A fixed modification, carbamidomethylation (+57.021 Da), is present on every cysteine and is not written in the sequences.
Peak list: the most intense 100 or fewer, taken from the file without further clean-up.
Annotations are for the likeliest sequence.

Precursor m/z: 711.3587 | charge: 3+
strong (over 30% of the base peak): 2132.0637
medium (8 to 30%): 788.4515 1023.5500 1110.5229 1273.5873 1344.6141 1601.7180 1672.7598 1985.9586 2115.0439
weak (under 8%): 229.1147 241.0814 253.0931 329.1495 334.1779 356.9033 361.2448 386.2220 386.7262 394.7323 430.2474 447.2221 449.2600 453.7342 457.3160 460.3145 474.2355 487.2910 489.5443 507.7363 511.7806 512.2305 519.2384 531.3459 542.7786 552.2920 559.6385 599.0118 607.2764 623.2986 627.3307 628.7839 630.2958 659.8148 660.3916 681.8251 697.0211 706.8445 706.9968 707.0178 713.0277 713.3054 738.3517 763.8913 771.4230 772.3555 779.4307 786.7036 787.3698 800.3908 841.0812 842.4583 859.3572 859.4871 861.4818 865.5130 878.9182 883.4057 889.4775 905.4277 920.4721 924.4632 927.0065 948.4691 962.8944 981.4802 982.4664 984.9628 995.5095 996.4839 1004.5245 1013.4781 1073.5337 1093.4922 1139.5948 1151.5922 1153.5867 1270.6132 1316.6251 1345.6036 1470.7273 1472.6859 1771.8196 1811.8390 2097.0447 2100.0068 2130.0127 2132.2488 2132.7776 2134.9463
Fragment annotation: y_2 = 361.2448 | y_3 = 460.3145 | y_4 = 531.3459 | y_5 = 660.3916 | y_6 = 788.4515 | y_6(2+) = 394.7323 | y_7 = 859.4871 | y_7(2+) = 430.2474 | y_8(2+) = 511.7806 | y_9 = 1151.5922 | b_6 = 607.2764 | b_9 = 981.4802 | b_10 = 1110.5229 | b_11 = 1273.5873 | b_12 = 1344.6141 | b_13 = 1472.6859 | b_14 = 1601.7180 | b_15 = 1672.7598 | b_16 = 1771.8196 | b_17 = 1985.9586 | y_6-NH3 = 771.4230 | y_6-NH3(2+) = 386.2220 | y_7-NH3 = 842.4583 | b_10-NH3 = 1093.4922 | b_11-NH3(2+) = 628.7839 | b_17-NH3(2+) = 984.9628 | a_12 = 1316.6251 | parent = 2132.0637
ID: SPDGHLFQVEYAQEAVK(+86.04)K [90%]
Theoretical neutral mass: 2131.0586 Da | Precursor error: -2.0 ppm | Intensity explained: 70% | Bonds covered: 10 of 17 | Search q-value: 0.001 | Cleavage: one end was not made by the enzyme | Stretches of unproven order: S1-L6, F7-V9

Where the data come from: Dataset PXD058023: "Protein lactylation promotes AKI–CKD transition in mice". This one is from Mus musculus. The protein sample was treated with trypsin for digestion. The instrument used was timsTOF Pro. Fragment m/z values are singly charged equivalents where a charge could be assigned, and as recorded otherwise.